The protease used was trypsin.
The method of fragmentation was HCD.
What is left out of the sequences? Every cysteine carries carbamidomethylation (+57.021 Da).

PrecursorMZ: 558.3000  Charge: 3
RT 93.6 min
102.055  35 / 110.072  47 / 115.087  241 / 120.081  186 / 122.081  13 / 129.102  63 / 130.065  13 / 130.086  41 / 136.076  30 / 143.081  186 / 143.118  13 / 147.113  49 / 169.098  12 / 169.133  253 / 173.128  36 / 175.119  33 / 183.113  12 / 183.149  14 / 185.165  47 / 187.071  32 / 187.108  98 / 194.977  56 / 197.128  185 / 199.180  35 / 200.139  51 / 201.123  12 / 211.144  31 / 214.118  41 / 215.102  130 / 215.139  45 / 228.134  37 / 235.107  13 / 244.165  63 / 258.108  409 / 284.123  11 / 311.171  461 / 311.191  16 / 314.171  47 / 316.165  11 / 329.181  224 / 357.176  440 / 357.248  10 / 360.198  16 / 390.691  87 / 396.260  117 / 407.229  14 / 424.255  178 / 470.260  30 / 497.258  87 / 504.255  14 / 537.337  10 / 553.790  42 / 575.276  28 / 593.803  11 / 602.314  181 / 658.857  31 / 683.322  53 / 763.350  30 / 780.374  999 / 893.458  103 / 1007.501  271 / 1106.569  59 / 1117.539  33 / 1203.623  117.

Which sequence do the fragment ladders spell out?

The precursor's neutral mass is 1671.878 Da, given m/z 558.3000 and charge 3+.

Start at 19.018 (water plus a proton) and follow the y series from the C-terminus:
y1 175.119: +156.101 = R
y3 360.198: +185.079 = a gap that may be A + N, or G + Q (this step gives no order)
y4 497.258: +137.060 = H
y? 683.322: +186.064 = a gap that may be W, or A + D, or E + G (this step gives no order)
y? 780.374: +97.052 = P
y? 893.458: +113.084 = L/I
y? 1007.501: +114.043 = N
y? 1106.569: +99.068 = V
y? 1203.623: +97.054 = P
From the end of the y ladder to the whole peptide (MH+): 469.26 = residues not identified by this step

b ions read from the N-terminal end; the starting point is a proton (1.007):
b? 143.081: +142.074 = a gap consistent with A + A
b? 258.108: +115.027 = D
b? 357.176: +99.068 = V
b? 470.260: +113.084 = L/I

These singly charged ions give only part of the sequence: [gap 142.074]DVLPVNLP[gap 186.064]H[gap 185.079]R. L stands for leucine or isoleucine, which have the same mass.

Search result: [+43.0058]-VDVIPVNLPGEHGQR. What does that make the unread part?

[+43.0058]-V accounts for the 142.074 gap (calc. 142.074).
GE accounts for the 186.064 gap (calc. 186.064).
GQ accounts for the 185.079 gap (calc. 185.080).
The peptide's calculated mass is 1671.869 Da.

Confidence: very likely, 90%
Matched peaks:
- 175.12: y1
- 360.20: y3
- 497.26: y4
- 683.32: y6
- 780.37: y7
- 390.69: y7++
- 893.46: y8
- 1007.50: y9
- 504.26: y9++
- 1106.57: y10
- 553.79: y10++
- 1203.62: y11
- 602.31: y11++
- 658.86: y12++
- 143.08: b1
- 258.11: b2
- 357.18: b3
- 470.26: b4
- 763.35: y7-NH3
- 593.80: y11-NH3++
- 115.09: a1
- 329.18: a3
- 169.13: int PV-CO
- 183.15: int IP-CO
- 187.07: int GE
- 187.11: int DV-CO
- 197.13: int PV
- 200.14: int NL-CO
- 211.14: int IP
- 214.12: int VN
- 215.10: int DV
- 228.13: int NL
- 284.12: int PGE
- 311.17: int PVN
- 424.26: int IPVN
- 102.06: Imm-E
- 110.07: Imm-H